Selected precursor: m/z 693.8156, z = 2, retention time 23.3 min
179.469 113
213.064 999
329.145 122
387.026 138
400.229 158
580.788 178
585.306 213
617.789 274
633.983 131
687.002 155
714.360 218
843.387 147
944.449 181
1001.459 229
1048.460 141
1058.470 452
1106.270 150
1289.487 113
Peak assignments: 400.229 [y4]; 585.306 [y7]; 714.360 [y8]; 843.387 [y9]; 944.449 [y10]; 1001.459 [y11]; 1058.470 [y12]; 329.145 [b4]
ID: AGAEGGTEEGGAGAPR (fairly high)
Modified residues: none; Molecular formula: C54H87N19O24; Theoretical neutral mass: 1385.6171 Da; Error: -0.4 ppm; Intensity explained: 42%; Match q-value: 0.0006; Measured neutral mass: 1385.617 Da; Order taken from the database: A1-E4, G10-A12, G13-R16

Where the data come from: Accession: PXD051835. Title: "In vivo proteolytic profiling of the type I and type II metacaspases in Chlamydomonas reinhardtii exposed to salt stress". The sample was prepared from Chlamydomonas reinhardtii. The peptides come from proteins digested with trypsin. Measured on Q Exactive HF.